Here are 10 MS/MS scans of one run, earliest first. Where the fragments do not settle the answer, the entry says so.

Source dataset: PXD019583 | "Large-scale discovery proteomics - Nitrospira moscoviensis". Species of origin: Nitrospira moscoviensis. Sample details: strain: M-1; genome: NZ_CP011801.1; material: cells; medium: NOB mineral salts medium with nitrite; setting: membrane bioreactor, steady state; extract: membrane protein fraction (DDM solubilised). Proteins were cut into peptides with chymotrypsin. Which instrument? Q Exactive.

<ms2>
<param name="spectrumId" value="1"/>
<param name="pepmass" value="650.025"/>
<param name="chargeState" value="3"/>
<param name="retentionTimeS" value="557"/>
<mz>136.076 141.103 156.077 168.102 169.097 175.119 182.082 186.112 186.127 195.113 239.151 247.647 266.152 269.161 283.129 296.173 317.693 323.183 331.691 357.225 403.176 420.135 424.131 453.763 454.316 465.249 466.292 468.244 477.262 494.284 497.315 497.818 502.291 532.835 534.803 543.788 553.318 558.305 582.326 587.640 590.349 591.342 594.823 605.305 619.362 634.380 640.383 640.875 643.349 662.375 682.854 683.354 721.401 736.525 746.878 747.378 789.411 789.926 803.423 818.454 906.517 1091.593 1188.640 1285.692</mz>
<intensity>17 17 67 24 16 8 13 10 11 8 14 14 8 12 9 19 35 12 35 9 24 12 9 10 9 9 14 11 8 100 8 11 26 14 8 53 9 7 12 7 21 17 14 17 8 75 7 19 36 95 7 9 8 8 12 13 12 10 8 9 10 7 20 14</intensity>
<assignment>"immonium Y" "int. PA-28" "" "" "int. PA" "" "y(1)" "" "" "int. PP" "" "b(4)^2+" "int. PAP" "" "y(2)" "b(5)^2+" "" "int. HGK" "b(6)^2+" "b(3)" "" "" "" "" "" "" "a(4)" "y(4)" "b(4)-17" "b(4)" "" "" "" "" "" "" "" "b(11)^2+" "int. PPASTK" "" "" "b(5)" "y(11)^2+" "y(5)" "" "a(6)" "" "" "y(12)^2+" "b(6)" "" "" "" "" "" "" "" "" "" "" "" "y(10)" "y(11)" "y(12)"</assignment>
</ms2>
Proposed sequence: RTVHPAPPASTKVHGKTY with an M+1 precursor
Confidence: 0.99
Other contenders: -
Molecular formula: C87H139N27O24 | Calculated mass: 1946.0486 Da | Intensity explained: 53% | Backbone bonds with an ion: 11 of 17 | Observed mass: 1947.053 Da (M+1 peak)

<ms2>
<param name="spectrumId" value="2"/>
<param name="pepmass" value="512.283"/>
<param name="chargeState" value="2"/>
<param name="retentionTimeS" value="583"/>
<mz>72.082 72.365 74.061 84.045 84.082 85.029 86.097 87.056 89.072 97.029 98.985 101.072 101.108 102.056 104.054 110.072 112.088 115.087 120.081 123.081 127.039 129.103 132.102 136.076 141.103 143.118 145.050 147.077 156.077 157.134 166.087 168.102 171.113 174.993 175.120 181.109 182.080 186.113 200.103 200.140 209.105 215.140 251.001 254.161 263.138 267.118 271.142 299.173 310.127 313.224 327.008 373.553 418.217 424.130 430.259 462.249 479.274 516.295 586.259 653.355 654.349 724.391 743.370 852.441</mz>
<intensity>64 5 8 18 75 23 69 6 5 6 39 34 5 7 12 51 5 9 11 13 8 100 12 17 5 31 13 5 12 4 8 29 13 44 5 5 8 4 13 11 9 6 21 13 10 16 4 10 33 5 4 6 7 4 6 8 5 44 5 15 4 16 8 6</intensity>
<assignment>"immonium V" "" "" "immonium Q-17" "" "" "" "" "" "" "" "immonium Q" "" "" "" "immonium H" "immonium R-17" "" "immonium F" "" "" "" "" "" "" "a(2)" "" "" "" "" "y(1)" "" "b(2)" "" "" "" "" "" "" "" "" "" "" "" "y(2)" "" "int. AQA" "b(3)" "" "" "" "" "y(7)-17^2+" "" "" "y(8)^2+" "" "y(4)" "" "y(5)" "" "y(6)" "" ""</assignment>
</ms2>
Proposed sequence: VAQAHPRPF with an M+1 precursor
Confidence: 0.99
Other contenders: -
Molecular formula: C47H71N15O11 | Calculated mass: 1021.5457 Da | Intensity explained: 33% | Backbone bonds with an ion: 7 of 8 | Observed mass: 1022.551 Da (M+1 peak)

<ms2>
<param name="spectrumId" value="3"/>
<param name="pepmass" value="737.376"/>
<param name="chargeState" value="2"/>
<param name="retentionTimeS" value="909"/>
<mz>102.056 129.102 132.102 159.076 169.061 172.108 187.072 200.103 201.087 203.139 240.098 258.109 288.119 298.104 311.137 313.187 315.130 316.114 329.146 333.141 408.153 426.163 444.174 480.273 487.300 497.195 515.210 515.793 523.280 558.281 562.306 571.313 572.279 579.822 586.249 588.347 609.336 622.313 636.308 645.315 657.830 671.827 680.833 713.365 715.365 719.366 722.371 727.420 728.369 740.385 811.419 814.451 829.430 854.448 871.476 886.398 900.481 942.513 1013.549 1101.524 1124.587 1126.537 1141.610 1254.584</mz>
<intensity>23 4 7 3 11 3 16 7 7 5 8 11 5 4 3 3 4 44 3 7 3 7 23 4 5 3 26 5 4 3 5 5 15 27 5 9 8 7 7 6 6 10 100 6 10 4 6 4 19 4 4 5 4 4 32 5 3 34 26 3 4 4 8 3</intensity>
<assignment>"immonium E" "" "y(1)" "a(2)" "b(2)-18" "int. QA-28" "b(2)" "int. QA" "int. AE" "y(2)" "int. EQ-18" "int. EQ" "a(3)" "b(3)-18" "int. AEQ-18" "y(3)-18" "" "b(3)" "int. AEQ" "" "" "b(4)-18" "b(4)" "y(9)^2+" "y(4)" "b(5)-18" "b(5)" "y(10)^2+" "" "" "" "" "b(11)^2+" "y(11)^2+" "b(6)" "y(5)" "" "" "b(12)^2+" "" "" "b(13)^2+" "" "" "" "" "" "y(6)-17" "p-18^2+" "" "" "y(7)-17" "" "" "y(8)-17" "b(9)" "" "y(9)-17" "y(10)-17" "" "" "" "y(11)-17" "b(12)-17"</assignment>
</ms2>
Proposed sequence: [Formyl]-SAEQAAGSRTRQAL
Confidence: 0.90
Other contenders: -
Molecular formula: C58H100N22O23 | Calculated mass: 1472.7332 Da | Intensity explained: 67% | Backbone bonds with an ion: 10 of 13 | Observed mass: 1472.737 Da

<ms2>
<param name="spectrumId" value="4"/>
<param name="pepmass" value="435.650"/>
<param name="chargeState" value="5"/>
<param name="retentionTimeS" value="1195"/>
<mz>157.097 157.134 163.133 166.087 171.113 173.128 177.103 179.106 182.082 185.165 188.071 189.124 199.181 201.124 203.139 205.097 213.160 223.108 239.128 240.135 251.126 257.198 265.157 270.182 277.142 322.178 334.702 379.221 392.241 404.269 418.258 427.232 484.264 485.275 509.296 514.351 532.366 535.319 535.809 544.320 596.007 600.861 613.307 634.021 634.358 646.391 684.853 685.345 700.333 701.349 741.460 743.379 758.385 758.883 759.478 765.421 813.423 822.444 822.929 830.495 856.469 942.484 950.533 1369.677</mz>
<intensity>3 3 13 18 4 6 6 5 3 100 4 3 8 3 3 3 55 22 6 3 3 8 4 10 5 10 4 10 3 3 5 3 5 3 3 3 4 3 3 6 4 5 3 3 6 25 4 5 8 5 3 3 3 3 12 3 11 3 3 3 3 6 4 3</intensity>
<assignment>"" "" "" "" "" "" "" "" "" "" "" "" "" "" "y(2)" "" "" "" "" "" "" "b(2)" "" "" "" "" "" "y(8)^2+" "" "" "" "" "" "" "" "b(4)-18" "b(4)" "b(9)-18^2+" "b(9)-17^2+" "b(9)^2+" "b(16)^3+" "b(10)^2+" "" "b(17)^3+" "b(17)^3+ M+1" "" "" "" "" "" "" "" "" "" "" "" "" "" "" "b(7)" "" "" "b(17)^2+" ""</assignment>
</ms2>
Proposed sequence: KKKFPSNKELSEARAANAAL with an M+1 precursor
Confidence: 0.90
Other contenders: -
Molecular formula: C95H161N29O29 | Calculated mass: 2172.2015 Da | Intensity explained: 13% | Backbone bonds with an ion: 9 of 19 | Observed mass: 2173.214 Da (M+1 peak)

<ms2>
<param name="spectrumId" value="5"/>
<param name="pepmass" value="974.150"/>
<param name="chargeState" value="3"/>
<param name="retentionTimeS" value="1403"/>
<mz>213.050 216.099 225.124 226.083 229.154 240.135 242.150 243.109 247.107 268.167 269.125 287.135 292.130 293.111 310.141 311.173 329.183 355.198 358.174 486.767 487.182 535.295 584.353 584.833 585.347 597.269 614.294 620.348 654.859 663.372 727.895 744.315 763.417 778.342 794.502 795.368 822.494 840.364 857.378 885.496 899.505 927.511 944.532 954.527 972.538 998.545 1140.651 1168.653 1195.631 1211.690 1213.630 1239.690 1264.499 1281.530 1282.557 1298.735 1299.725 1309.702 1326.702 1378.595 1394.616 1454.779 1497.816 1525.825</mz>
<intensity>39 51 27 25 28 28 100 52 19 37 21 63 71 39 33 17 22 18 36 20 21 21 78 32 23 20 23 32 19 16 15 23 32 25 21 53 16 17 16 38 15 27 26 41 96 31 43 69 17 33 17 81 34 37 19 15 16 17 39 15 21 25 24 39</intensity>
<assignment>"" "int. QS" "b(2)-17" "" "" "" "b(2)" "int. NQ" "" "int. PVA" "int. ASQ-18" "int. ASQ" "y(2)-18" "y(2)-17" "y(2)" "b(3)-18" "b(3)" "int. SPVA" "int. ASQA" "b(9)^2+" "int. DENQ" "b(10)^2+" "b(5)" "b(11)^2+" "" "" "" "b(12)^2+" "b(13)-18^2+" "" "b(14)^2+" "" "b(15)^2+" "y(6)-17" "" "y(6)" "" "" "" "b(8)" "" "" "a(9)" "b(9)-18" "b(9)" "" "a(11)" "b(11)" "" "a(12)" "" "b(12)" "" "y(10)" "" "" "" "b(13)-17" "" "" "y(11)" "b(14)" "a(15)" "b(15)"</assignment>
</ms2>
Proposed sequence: LQSVRPGFSPVASQAIDENQKENNQY with an M+1 precursor
Confidence: 0.99
Other contenders: -
Molecular formula: C125H195N37O44 | Calculated mass: 2918.4159 Da | Intensity explained: 73% | Backbone bonds with an ion: 13 of 25 | Observed mass: 2919.428 Da (M+1 peak)

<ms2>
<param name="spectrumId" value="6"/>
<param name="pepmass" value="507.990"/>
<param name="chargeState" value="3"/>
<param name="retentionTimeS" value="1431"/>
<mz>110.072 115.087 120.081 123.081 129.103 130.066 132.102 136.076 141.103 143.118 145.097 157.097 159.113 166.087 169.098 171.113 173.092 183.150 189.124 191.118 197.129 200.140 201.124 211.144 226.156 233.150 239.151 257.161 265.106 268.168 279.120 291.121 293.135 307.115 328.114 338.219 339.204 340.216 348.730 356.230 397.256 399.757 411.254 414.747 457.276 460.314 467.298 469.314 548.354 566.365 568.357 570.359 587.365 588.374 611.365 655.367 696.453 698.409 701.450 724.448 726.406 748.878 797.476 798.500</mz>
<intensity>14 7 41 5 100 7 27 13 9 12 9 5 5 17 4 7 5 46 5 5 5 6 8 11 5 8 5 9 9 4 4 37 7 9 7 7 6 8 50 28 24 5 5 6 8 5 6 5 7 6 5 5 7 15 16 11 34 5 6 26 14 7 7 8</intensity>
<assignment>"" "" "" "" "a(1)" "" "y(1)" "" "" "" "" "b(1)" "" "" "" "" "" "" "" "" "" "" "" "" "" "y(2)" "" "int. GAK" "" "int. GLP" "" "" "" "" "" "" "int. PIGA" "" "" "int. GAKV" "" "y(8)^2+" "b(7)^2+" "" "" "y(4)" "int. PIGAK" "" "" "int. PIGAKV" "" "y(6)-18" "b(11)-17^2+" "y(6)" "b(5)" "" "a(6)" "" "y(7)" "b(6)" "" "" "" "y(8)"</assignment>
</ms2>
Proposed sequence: [Formyl]-KLRQGLPIGAKVTL
Confidence: 0.20
Other contenders: K[Formyl]LRQGLPIGAKVTL, probability 0.05
Same sequence; the site is what is uncertain.
Observed mass: 1520.948 Da

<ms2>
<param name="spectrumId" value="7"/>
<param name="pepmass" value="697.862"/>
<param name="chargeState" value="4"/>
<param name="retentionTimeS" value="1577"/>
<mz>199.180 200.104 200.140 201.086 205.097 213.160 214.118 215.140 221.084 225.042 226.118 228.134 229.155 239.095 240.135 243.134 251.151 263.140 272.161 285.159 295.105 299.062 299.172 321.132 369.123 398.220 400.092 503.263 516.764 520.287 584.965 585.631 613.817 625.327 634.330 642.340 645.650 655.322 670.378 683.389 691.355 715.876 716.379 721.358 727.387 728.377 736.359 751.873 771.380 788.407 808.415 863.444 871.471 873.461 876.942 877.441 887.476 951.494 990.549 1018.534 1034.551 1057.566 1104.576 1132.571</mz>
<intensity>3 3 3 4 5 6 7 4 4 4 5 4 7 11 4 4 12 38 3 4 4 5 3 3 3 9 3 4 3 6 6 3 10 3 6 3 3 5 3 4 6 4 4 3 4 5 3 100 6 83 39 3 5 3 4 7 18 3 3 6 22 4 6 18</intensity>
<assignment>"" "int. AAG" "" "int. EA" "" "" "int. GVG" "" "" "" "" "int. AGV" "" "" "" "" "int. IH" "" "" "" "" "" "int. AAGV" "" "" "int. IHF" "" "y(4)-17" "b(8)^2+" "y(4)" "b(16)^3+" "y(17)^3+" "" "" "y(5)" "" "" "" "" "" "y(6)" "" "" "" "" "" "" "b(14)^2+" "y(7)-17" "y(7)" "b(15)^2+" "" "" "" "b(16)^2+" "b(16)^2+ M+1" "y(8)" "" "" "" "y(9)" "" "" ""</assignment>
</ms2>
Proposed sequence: FESRLRNEAAGVGDIHFVPGNPRTF with an M+2 precursor
Confidence: 0.90
Other contenders: -
Molecular formula: C124H188N38O36 | Calculated mass: 2785.4048 Da | Intensity explained: 61% | Backbone bonds with an ion: 9 of 24 | Observed mass: 2787.419 Da (M+2 peak)

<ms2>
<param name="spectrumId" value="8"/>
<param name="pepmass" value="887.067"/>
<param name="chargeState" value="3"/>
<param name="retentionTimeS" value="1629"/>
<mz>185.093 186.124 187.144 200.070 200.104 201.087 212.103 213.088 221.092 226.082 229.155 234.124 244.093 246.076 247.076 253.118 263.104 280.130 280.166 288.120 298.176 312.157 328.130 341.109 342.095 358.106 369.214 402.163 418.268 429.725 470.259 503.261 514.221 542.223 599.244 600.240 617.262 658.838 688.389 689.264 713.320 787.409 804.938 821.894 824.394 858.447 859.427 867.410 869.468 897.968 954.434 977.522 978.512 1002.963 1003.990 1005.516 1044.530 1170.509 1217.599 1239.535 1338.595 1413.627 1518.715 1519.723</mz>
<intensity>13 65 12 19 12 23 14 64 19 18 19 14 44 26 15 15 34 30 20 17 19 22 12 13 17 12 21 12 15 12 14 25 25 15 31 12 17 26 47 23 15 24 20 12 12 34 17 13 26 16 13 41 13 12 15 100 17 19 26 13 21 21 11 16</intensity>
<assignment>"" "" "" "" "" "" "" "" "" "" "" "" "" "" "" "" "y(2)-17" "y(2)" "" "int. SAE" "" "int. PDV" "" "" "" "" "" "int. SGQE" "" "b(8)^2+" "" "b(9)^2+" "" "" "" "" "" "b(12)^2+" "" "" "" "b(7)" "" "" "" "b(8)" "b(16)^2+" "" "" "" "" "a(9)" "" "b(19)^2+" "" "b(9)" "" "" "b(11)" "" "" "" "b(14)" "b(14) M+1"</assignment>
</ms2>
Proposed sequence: TKRSGQEAFPDVSDQASAEMDQNF with an M+1 precursor
Confidence: 0.90
Other contenders: -
Molecular formula: C110H168N32O43S | Calculated mass: 2657.1664 Da | Intensity explained: 33% | Backbone bonds with an ion: 9 of 23 | Observed mass: 2658.179 Da (M+1 peak)

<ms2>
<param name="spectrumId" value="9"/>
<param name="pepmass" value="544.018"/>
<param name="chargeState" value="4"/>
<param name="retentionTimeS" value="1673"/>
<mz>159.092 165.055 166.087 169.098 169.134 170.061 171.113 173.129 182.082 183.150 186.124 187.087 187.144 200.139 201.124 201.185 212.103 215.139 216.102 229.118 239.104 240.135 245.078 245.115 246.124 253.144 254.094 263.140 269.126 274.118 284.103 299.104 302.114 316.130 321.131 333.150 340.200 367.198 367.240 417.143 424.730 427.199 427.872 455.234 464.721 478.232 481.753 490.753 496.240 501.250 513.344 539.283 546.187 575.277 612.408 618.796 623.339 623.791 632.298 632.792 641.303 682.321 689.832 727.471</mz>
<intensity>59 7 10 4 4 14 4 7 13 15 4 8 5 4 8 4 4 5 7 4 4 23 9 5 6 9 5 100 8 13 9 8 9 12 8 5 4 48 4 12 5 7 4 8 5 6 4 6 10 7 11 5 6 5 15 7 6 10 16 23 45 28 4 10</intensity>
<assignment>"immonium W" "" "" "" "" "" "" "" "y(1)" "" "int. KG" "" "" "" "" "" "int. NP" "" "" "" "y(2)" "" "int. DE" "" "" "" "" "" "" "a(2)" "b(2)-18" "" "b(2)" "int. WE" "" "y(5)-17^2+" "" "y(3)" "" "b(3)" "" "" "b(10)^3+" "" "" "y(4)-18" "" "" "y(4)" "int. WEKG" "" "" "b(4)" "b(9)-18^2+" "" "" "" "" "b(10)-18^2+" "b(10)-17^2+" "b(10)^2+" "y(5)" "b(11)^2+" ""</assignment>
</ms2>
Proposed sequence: [Formyl]-SWDEIKRHSNPLWEKGY
Confidence: 0.85
Other contenders: -
Molecular formula: C99H141N27O29 | Calculated mass: 2172.0389 Da | Intensity explained: 48% | Backbone bonds with an ion: 10 of 16 | Observed mass: 2172.043 Da

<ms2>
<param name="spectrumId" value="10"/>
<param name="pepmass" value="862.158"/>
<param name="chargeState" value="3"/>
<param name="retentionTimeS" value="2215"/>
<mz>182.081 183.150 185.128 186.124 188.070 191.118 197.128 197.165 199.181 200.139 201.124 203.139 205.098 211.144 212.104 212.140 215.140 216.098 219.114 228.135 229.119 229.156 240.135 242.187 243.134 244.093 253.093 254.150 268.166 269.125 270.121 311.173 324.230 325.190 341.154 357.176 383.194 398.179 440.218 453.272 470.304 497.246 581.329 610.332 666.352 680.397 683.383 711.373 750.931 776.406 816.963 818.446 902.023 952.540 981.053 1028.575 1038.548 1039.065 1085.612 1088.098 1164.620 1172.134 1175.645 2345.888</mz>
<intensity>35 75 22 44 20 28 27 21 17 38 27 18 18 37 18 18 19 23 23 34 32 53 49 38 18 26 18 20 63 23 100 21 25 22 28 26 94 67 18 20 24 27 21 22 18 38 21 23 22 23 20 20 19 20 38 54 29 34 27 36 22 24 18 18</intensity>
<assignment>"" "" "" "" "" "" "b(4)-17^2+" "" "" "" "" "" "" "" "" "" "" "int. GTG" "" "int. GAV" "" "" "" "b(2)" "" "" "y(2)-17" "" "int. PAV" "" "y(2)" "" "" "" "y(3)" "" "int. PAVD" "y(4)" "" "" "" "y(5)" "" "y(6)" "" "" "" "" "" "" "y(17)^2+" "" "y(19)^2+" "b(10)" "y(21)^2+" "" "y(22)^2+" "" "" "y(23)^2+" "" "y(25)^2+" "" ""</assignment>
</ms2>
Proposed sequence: LKPAVDGTGIIAGGAVRAVVELVGAHN
Confidence: 0.90
Other contenders: -
Molecular formula: C114H194N34O34 | Calculated mass: 2583.4497 Da | Intensity explained: 37% | Backbone bonds with an ion: 11 of 26 | Observed mass: 2583.452 Da